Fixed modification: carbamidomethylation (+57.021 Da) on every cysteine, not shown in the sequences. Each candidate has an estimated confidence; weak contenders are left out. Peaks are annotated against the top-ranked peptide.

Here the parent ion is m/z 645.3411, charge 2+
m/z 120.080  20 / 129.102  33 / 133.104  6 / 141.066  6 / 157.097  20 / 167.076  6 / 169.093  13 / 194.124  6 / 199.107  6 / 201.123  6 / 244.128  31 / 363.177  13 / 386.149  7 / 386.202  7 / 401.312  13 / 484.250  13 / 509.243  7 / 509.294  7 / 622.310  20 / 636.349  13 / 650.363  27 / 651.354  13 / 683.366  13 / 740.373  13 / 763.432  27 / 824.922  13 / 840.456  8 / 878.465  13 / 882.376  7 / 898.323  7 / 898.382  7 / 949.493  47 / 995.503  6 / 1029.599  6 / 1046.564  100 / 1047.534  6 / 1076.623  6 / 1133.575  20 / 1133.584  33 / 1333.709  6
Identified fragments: 650.36 y5+, 763.43 y6+ +I, 878.47 y7+ +D, 949.49 y8+ +A, 1046.56 y9+ +P, 1133.58 y10+ +S, 157.10 b2+ +GV, 244.13 b3+ +S, 509.24 b6-H2O+, 622.31 b7-H2O+, 129.10 a2+, 120.08 immonium F
Best hit: GVSPADIIDQFK 99%
Precursor mass error: +1.0 ppm; Share of listed intensity explained: 60%; Cleavages seen: 6 of 11; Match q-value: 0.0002; Observed mass: 1288.668 Da

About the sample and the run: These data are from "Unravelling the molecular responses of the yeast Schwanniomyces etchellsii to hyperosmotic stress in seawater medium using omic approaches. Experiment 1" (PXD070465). Sample conditions: organism: Schwanniomyces etchellsii; strain: CECT 11406; material: yeast cells. Enzyme: trypsin. The data come from TripleTOF 6600+.